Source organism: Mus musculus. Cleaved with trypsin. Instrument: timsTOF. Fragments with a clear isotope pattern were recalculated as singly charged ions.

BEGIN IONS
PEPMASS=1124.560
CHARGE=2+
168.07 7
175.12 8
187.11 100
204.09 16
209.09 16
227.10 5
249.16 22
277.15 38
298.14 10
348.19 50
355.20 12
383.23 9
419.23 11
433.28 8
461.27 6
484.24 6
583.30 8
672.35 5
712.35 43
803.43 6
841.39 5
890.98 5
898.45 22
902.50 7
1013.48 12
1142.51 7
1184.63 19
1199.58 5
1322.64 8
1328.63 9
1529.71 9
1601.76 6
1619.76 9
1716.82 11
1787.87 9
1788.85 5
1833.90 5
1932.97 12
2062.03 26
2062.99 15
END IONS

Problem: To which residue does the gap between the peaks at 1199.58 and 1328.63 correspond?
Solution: That is a gap of 129.05, so it matches glutamate (E) (residue mass 129.04).

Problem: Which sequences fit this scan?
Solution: YIAIASTTVETAEPEKEVEPA [confident]

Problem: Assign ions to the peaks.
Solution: 187.11 = y2, 672.35 = y6, 898.45 = y8, 1199.58 = y11, 1328.63 = y12, 1716.82 = y16, 1787.87 = y17, 277.15 = b2, 348.19 = b3, 461.27 = b4, 1833.90 = b17, 1932.97 = b18, 2062.03 = b19, 298.14 = y3-H2O, 803.43 = b8-H2O, 902.50 = b9-H2O, 249.16 = a2, 433.28 = a4, 209.09 = int(EP-H2O), 227.10 = int(EP), 355.20 = int(PEK), 484.24 = int(EPEK), 712.35 = int(PEKEVE)

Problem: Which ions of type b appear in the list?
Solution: b2, b3, b4, b17, b18 and b19.

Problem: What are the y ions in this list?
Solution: y2, y6, y8, y11, y12, y16 and y17.

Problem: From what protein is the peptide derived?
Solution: Rab GDP dissociation inhibitor alpha (Gdi1, P50396), residues 349 to 369.